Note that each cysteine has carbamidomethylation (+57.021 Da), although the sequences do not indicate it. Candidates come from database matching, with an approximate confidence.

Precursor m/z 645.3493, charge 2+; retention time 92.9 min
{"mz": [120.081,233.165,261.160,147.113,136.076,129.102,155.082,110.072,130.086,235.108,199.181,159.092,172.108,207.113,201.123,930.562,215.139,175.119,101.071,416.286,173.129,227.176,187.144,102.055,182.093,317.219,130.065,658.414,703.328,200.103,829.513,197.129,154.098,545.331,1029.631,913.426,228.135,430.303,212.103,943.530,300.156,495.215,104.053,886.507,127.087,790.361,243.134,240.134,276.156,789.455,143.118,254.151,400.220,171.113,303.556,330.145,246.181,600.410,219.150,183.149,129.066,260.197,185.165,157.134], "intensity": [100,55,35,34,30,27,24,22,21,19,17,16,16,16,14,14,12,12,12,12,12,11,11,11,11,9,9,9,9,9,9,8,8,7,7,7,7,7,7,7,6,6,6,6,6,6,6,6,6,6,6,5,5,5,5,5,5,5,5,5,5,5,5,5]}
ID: QAFGPMLEGLVK (99%)
Elemental formula: C59H96N14O16S; Theoretical neutral mass: 1288.6849 Da; Matched intensity: 39%; Cleavages seen: 9 of 11
Annotation: immonium F (120.081); y1 (147.113); y1-18 (129.102); y1-17 (130.086); a2 (172.108); a1 (101.071); y4 (416.286); immonium E (102.055); b2-18 (182.093); y6 (658.414); b2 (200.103); y5 (545.331); b9-18 (913.426); y9 (943.530); int(LEG) (300.156); immonium M (104.053); y8 (886.507); y7 (789.455); b3-17 (330.145); y2 (246.181)

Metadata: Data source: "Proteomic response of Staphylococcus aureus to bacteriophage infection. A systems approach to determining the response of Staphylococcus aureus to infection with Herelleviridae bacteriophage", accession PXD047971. Derived from Staphylococcus aureus. The sample: strain: SA191REV (sequence type 239); material: cells; medium: LB. The protease here was trypsin. Data acquired on Q Exactive HF.